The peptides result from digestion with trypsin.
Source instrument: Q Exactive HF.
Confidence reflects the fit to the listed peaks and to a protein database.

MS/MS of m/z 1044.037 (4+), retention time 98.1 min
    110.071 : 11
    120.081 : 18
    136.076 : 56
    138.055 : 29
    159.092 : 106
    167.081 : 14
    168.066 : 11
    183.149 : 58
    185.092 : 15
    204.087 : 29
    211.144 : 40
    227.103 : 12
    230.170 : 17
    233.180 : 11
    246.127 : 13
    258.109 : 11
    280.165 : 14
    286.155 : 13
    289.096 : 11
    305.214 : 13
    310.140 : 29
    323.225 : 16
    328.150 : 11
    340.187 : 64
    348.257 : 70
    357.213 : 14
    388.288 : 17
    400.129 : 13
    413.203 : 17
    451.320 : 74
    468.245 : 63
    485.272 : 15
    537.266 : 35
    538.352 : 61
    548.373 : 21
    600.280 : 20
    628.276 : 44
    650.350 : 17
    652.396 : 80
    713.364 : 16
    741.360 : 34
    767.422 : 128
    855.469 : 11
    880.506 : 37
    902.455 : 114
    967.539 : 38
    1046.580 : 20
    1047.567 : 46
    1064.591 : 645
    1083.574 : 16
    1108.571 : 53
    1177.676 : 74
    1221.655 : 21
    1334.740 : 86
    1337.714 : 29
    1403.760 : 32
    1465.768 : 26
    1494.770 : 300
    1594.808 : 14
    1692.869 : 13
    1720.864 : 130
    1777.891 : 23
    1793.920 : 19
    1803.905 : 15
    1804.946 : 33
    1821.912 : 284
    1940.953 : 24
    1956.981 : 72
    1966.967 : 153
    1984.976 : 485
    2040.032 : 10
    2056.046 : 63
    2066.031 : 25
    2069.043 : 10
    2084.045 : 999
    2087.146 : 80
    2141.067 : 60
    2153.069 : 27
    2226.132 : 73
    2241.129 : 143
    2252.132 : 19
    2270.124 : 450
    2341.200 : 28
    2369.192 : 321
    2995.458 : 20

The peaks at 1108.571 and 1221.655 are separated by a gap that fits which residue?
The interval measures 113.084 and matches leucine or isoleucine (L/I), residue mass 113.084.

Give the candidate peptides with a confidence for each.
[TMTpro]-GQYRPSDLLC[Carbamidomethyl]PETYVWVPIEQC[Carbamidomethyl]LPSLDNSK[TMTpro], almost certain

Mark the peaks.
136.076	immonium Y
159.092	immonium W
167.081	internal PS-18
183.149	internal PI-28
185.092	internal PS
211.144	internal PI
227.103	internal PE
258.109	internal EQ
286.155	internal VW
289.096	internal QC[Carbamidomethyl]
305.214	intact tag
310.140	internal PET-18
328.150	internal PET
340.187	internal PIE
413.203	internal PSDL
451.320	y1
468.245	internal PIEQ
538.352	y2
628.276	internal PIEQC[Carbamidomethyl]
652.396	y3
741.360	internal PIEQC[Carbamidomethyl]L
767.422	y4
880.506	y5
902.455	b13-18^2
967.539	y6
1046.580	y7-18
1047.567	y7-17
1064.591	y7
1108.571	b7
1177.676	y8
1221.655	b8
1334.740	b9
1337.714	y9
1465.768	y10
1494.770	b10
1594.808	y11
1692.869	a12
1720.864	b12
1793.920	a13
1803.905	b13-18
1804.946	y13
1821.912	b13
1956.981	a14
1966.967	b14-18
1984.976	b14
2056.046	a15
2066.031	b15-18
2084.045	b15
2252.132	b16-18
2270.124	b16
2341.200	a17
2369.192	b17

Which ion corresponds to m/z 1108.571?
m/z 1108.571: b7, the first 7 residues (GQYRPSD), charge 1+.